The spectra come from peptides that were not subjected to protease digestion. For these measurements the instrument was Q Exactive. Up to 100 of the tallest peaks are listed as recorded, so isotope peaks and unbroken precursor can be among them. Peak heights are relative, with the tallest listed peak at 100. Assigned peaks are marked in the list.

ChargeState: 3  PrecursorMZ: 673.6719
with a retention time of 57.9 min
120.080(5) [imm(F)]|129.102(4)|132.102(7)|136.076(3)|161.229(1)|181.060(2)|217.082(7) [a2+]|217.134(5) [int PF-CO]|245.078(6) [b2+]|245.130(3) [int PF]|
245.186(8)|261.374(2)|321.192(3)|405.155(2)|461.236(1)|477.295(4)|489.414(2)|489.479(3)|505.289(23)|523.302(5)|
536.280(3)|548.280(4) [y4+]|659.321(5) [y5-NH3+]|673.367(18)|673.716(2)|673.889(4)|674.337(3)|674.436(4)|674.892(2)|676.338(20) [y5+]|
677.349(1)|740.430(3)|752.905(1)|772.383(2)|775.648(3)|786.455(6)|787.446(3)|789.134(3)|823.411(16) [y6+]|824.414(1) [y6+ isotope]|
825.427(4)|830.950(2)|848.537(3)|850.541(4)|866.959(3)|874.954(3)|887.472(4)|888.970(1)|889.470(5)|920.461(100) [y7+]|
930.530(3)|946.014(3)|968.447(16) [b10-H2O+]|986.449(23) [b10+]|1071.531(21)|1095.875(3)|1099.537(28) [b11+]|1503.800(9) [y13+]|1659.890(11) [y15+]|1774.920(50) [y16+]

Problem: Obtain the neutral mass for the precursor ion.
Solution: A neutral mass of 2017.994 Da follows from (m/z − 1.00728) × 3.

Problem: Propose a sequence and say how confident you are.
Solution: DEDGVVRGASIPFQFRPE
Confidence in the match: 0.99
Also possible: none in contention

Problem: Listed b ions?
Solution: b2, b10 and b11.

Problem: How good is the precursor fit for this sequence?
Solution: The m/z should be 673.6692 in theory, so the error is +4.0 ppm.